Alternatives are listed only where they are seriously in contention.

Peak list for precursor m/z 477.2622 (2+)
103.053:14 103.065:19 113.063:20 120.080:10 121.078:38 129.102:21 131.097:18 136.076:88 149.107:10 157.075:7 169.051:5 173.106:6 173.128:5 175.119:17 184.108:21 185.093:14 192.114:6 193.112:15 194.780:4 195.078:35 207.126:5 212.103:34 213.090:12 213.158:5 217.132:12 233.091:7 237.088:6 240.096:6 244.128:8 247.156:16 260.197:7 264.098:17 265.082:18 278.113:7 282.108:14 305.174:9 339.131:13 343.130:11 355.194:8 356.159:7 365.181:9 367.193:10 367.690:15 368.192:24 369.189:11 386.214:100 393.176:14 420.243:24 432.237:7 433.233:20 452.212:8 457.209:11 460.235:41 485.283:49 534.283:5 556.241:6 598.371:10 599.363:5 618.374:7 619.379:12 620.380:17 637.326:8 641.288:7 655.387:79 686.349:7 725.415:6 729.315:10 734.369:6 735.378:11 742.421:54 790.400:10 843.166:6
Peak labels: {"175.119": "y1", "386.214": "y3", "485.283": "y4", "598.371": "y5", "655.387": "y6", "742.421": "y7", "420.243": "y8++", "212.103": "b2", "356.159": "b4", "369.189": "y3-NH3", "195.078": "b2-NH3", "282.108": "b3-NH3", "339.131": "b4-NH3", "452.212": "b5-NH3", "184.108": "a2"}
Ranking:
* NPSGIVPNR (firm)
Modifications: none
Calculated mass: 952.5090 Da
Bonds covered: 7 of 8
Measured neutral mass: 952.510 Da
Stretches of unproven order: P7-N8

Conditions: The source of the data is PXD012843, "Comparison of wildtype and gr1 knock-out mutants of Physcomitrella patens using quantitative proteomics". Sample from Physcomitrium patens. Experimental condition: material: protonema; treatment: low light; mixed genotypes: wild type background (plastid roGFP2 sensor line) and gr1 knockout. Digestion was done with trypsin. Fragmentation was carried out by HCD, with Q Exactive as the instrument.